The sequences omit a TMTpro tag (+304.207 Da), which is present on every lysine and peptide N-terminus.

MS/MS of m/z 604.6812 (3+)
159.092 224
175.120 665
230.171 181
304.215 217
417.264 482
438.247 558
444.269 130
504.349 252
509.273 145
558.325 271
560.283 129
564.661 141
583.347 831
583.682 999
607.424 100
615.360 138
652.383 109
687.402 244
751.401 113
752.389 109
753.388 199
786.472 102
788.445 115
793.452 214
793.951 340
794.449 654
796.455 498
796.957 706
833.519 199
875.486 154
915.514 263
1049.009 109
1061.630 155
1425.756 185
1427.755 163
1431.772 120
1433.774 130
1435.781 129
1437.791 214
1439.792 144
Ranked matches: {"GM[Oxidation]IEVEPEKR": "99%"}
Modifications: oxidation on M2; Precursor mass error: +6.0 ppm; Matched intensity: 45%; Cleavages seen: 5 of 9; Neutral mass: 1811.022 Da; Order not fixed by the main ion series: G1-M2, I3-E4, V5-E6, P7-E8
Peak identities: y1 175.120; y2 607.424; y2 2+ 304.215; y4 833.519; y4 2+ 417.264; y6 1061.630; y8 2+ 652.383; b2 509.273; b4 751.401; y9-NH3 1433.774; b4-CH4SO 687.402; b5-CH4SO 786.472; b6-CH4SO 915.514; prec-CH4SO 3+ 583.347; int. EPEK 788.445; prec-CH4SO 3+ isotope 583.682

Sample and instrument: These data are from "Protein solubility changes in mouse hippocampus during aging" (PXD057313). The biological source of the sample is Mus musculus. Sample conditions: run type: fraction series; material: hippocampus; fraction: 40. Digestion was done with trypsin. Spectra were acquired by HCD fragmentation; the instrument was Orbitrap Exploris 480.